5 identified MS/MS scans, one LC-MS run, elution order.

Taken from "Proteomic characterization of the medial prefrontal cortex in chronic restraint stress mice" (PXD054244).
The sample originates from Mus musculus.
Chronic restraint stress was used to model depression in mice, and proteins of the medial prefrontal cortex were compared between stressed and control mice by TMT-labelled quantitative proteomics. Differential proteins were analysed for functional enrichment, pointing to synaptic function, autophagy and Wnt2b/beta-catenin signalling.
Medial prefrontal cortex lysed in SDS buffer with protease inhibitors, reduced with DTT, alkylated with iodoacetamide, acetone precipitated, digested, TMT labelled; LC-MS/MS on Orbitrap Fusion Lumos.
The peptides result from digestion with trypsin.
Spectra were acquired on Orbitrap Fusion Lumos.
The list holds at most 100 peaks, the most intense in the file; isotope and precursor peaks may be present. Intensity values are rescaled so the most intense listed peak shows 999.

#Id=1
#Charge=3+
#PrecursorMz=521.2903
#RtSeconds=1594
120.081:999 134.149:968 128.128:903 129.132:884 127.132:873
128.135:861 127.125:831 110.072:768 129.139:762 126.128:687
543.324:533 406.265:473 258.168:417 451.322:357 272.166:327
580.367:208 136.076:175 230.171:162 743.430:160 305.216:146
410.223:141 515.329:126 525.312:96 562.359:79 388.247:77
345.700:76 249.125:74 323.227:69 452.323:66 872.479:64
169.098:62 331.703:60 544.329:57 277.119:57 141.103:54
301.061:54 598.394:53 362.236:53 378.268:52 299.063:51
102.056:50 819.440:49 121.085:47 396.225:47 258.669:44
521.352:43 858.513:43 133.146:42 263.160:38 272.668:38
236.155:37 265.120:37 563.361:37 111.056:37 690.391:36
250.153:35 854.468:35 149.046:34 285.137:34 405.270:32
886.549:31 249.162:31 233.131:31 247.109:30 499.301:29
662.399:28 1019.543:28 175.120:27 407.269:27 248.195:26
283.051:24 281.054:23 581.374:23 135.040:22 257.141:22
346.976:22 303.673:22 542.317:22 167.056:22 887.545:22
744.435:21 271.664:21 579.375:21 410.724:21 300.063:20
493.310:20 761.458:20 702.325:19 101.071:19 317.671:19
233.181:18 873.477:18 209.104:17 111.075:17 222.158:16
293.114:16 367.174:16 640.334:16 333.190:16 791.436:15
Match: (+304.21)-THFEYEK(+304.21)
Confidence: 99%
Theoretical neutral mass: 1560.8433 Da
Residues the ladder does not order: none
Explained peaks:
| m/z | ion |
|---|---|
| 451.322 | y1 |
| 580.367 | y2 |
| 743.430 | y3 |
| 872.479 | y4 |
| 1019.543 | y5 |
| 406.265 | b1 |
| 543.324 | b2 |
| 272.166 | b2++ |
| 690.391 | b3 |
| 345.700 | b3++ |
| 819.440 | b4 |
| 410.223 | b4++ |
| 562.359 | y2-H2O |
| 854.468 | y4-H2O |
| 525.312 | b2-H2O |
| 263.160 | b2-H2O++ |
| 378.268 | a1 |
| 515.329 | a2 |
| 662.399 | a3 |
| 249.125 | int(FE-CO) |
| 257.141 | int(HF-CO) |
| 265.120 | int(EY-CO) |
| 277.119 | int(FE) |
| 285.137 | int(HF) |
| 293.114 | int(EY) |
| 102.056 | imm. E |
| 110.072 | imm. H |
| 120.081 | imm. F |
| 136.076 | imm. Y |
| 305.216 | cleaved tag |
| 126.128 | reporter |
| 127.125 | reporter |
| 127.132 | reporter |
| 128.128 | reporter |
| 128.135 | reporter |
| 129.132 | reporter |
| 129.139 | reporter |
| 133.146 | reporter |
| 134.149 | reporter |
| 111.075 | imm. H M+1 |
| 121.085 | imm. F M+1 |
| 272.668 | b2++ M+1 |
| 407.269 | b1 M+1 |
| 410.724 | b4++ M+1 |
| 452.323 | y1 M+1 |
| 544.329 | b2 M+1 |
| 563.361 | y2-H2O M+1 |
| 581.374 | y2 M+1 |
| 744.435 | y3 M+1 |
| 873.477 | y4 M+1 |

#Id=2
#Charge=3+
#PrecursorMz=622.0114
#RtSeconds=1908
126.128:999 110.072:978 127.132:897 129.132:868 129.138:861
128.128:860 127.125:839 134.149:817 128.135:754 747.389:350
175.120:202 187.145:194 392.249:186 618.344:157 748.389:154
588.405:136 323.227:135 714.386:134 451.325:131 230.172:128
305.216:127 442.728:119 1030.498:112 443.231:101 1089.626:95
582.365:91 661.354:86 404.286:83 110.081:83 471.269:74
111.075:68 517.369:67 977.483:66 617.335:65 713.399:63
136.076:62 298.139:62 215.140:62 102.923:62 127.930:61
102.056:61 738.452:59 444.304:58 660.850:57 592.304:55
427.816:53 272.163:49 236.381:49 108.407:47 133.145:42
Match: (+304.21)-SPEEHLEGVMK(+304.21)
Confidence: 99%
Theoretical neutral mass: 1863.0057 Da
Residues the ladder does not order: P2-E3, L6-E7
Explained peaks:
| m/z | ion |
|---|---|
| 451.325 | y1 |
| 582.365 | y2 |
| 738.452 | y4 |
| 392.249 | b1 |
| 618.344 | b3 |
| 747.389 | b4 |
| 442.728 | b5++ |
| 592.304 | b8++ |
| 102.056 | imm. E |
| 110.072 | imm. H |
| 305.216 | cleaved tag |
| 126.128 | reporter |
| 127.125 | reporter |
| 127.132 | reporter |
| 128.128 | reporter |
| 128.135 | reporter |
| 129.132 | reporter |
| 129.138 | reporter |
| 133.145 | reporter |
| 134.149 | reporter |
| 111.075 | imm. H M+1 |
| 443.231 | b5++ M+1 |
| 748.389 | b4 M+1 |

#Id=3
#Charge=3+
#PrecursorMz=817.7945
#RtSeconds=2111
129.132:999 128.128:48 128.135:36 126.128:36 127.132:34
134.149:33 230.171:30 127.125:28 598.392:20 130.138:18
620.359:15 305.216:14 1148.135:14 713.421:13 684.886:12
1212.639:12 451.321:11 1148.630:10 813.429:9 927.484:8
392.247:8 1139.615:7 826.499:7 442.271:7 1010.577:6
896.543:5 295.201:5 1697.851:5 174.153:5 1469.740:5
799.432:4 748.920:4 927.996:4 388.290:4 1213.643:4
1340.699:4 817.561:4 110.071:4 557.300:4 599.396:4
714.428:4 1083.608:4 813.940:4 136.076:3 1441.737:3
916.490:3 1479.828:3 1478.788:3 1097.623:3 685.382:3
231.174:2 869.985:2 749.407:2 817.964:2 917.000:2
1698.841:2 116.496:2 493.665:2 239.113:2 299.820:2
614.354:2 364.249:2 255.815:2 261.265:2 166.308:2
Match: (+304.21)-SLDK(+304.21)NSDQEIDFK(+304.21)
Confidence: 99%
Theoretical neutral mass: 2450.3475 Da
Residues the ladder does not order: L2-D3, K4-D7
Explained peaks:
| m/z | ion |
|---|---|
| 451.321 | y1 |
| 598.392 | y2 |
| 713.421 | y3 |
| 826.499 | y4 |
| 1083.608 | y6 |
| 916.490 | y10++ |
| 392.247 | b1 |
| 620.359 | b3 |
| 684.886 | b7++ |
| 748.920 | b8++ |
| 813.429 | b9++ |
| 869.985 | b10++ |
| 927.484 | b11++ |
| 1478.788 | b8-H2O |
| 364.249 | a1 |
| 305.216 | cleaved tag |
| 126.128 | reporter |
| 127.125 | reporter |
| 127.132 | reporter |
| 128.128 | reporter |
| 128.135 | reporter |
| 129.132 | reporter |
| 130.138 | reporter |
| 134.149 | reporter |
| 599.396 | y2 M+1 |
| 685.382 | b7++ M+1 |
| 714.428 | y3 M+1 |
| 917.000 | y10++ M+1 |

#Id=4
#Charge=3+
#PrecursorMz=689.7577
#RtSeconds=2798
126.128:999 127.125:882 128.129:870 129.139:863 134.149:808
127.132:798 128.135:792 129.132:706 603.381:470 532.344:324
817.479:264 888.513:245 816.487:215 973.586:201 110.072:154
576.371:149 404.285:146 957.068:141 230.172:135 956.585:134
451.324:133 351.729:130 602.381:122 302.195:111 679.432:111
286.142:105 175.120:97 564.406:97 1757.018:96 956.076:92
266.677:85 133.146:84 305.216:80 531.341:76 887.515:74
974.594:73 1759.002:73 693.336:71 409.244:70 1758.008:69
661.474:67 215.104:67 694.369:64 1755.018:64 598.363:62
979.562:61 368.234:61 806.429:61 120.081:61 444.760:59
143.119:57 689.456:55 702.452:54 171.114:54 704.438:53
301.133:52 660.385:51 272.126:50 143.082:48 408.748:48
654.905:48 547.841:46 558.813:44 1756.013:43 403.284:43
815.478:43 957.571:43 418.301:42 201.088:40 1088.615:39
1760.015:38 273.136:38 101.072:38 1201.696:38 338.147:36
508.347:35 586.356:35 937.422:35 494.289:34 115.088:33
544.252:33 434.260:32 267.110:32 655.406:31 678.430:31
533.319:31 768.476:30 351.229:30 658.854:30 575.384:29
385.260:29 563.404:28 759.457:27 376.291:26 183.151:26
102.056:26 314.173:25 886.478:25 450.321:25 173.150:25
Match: (+304.21)-EK(+304.21)LDTLVQFPIR
Confidence: 90%
Theoretical neutral mass: 2066.2385 Da
Residues the ladder does not order: P10-I11
Explained peaks:
| m/z | ion |
|---|---|
| 175.120 | y1 |
| 385.260 | y3 |
| 660.385 | y5 |
| 759.457 | y6 |
| 973.586 | y8 |
| 1088.615 | y9 |
| 1201.696 | y10 |
| 434.260 | b1 |
| 547.841 | b4++ |
| 598.363 | b5++ |
| 654.905 | b6++ |
| 704.438 | b7++ |
| 768.476 | b8++ |
| 368.234 | y3-NH3 |
| 101.072 | imm. Q |
| 102.056 | imm. E |
| 120.081 | imm. F |
| 305.216 | cleaved tag |
| 126.128 | reporter |
| 127.125 | reporter |
| 127.132 | reporter |
| 128.129 | reporter |
| 128.135 | reporter |
| 129.132 | reporter |
| 129.139 | reporter |
| 133.146 | reporter |
| 134.149 | reporter |
| 655.406 | b6++ M+1 |
| 974.594 | y8 M+1 |
Further peaks fit a co-eluting peptide: (+304.21)-VQAVDAVAAELAAEHYHDIK(+304.21) (4+), giving y1 451.324, b2 532.344, y2 564.406, b3 603.381, y3 679.432, b4 702.452, b5 817.479, b6 888.513, y5 979.562

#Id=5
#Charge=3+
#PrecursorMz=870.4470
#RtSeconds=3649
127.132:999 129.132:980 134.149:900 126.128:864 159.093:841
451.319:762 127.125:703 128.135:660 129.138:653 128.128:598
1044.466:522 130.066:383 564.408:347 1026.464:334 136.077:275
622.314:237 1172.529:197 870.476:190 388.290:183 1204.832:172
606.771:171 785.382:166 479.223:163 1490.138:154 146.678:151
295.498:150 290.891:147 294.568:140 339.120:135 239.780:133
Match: (+304.21)-EGMYDGSWALADVMSQLK(+304.21)
Confidence: 90%
Theoretical neutral mass: 2608.3162 Da
Residues the ladder does not order: E1-M3, D5-S7, W8-Q16
Explained peaks:
| m/z | ion |
|---|---|
| 451.319 | y1 |
| 564.408 | y2 |
| 622.314 | b3 |
| 785.382 | b4 |
| 1044.466 | b7 |
| 1026.464 | b7-H2O |
| 136.077 | imm. Y |
| 159.093 | imm. W |
| 126.128 | reporter |
| 127.125 | reporter |
| 127.132 | reporter |
| 128.128 | reporter |
| 128.135 | reporter |
| 129.132 | reporter |
| 129.138 | reporter |
| 134.149 | reporter |